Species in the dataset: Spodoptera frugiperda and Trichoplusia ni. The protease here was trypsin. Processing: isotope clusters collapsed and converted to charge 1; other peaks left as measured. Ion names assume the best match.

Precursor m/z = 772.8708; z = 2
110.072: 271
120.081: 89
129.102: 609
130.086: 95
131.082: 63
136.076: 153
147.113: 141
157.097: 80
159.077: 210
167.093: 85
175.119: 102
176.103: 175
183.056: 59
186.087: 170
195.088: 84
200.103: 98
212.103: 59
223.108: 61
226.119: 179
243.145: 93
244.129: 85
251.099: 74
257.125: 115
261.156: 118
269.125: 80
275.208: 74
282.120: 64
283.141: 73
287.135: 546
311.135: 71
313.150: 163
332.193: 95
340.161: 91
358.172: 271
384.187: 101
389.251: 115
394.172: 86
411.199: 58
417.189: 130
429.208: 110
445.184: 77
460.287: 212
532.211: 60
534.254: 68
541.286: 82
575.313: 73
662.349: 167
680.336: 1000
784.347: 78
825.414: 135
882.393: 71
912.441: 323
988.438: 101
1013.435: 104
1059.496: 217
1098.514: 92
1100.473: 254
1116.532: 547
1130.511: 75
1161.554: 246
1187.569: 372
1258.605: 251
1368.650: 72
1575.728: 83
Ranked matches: unidentified
Observed mass: 1543.727 Da